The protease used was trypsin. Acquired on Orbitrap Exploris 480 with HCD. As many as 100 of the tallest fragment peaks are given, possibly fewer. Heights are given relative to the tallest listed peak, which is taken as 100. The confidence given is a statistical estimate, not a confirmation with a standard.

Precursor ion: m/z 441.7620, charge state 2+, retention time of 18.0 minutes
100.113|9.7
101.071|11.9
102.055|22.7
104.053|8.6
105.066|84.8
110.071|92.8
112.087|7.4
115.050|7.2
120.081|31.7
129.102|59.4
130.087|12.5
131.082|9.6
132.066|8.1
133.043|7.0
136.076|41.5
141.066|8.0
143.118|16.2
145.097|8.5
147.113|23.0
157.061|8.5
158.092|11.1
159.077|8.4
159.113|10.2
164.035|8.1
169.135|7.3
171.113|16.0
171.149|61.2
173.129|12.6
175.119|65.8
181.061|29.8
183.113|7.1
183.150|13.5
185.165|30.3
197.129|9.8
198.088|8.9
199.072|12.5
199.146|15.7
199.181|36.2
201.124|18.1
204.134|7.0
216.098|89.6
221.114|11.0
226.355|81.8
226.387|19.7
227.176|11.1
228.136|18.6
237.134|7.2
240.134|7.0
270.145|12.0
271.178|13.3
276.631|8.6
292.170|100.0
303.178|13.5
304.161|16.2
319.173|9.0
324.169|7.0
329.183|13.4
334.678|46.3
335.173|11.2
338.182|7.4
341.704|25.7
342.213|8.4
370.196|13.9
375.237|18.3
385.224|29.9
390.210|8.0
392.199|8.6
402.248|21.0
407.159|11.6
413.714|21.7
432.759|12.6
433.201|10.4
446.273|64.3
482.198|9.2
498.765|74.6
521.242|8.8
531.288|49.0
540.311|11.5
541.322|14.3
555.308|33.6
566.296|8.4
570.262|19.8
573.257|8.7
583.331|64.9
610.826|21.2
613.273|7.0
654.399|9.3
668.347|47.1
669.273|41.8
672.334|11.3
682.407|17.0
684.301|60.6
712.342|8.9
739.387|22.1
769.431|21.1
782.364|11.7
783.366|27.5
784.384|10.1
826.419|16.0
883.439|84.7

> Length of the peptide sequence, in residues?
Residue count: 8.

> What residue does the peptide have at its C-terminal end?
Arginine, R.

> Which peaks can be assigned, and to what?
175.12 y1+, 375.24 y3+, 446.27 y4+, 583.33 y5+, 292.17 y5++, 682.41 y6+, 341.70 y6++, 769.43 y7+, 385.22 y7++, 201.12 b2+, 158.09 y1-NH3+, 183.11 b2-H2O+, 173.13 a2+, 432.76 parent-H2O++, 324.17 internal SVH, 110.07 immonium H, 112.09 immonium R-NH3

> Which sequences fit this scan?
{"LSVHALSR": "99%"}
Probably mixed in: SQLLGSAHEVQR/3 at m/z 442.24, with 216.10 b2+, 303.18 y2+, 329.18 b3+, 402.25 y3+, 531.29 y4+, 668.35 y5+, 739.39 y6+, 826.42 y7+, 883.44 y8+